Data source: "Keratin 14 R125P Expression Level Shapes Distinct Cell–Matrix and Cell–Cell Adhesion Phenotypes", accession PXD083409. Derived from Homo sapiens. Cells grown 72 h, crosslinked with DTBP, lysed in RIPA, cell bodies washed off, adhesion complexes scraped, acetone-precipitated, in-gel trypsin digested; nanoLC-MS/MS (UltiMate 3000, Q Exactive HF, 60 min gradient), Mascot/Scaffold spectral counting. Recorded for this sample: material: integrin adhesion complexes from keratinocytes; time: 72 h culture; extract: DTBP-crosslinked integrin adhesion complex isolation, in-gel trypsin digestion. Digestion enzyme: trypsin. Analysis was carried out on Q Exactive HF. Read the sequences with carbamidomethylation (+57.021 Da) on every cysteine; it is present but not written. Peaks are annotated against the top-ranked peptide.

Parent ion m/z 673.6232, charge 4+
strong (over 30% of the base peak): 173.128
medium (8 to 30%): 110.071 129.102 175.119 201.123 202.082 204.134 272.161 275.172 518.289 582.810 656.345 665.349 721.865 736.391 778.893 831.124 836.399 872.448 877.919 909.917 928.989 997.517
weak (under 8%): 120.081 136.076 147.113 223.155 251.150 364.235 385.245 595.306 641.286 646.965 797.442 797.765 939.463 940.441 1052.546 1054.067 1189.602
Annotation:
immonium H	110.071
y1-H2O	129.102
immonium Y	136.076
y1	147.113
a2	173.128
b2	201.123
y2	204.134
internal IH-CO	223.155
internal IH	251.150
internal LTG	272.161
y3	275.172
internal LIH	364.235
internal LTGI	385.245
y10^2	595.306
y18^3	665.349
y13^2	736.391
y22^3	797.442
y23^3	831.124
y16^2	872.448
y17^2	928.989
y8	939.463
y18^2	997.517
y9	1052.546
y19^2	1054.067
y10	1189.602
Proposed peptide: SLTGILIHIGSQPGKHLCVYLEAGK, 0.99
Modifications: only the fixed ones
Chemical formula: C121H199N33O34S
Organism: Homo sapiens
Precursor neutral mass: 2690.464 Da
Order taken from the database: S1-L2, G4-L6, G10-Q12, P13-K15, C18-E22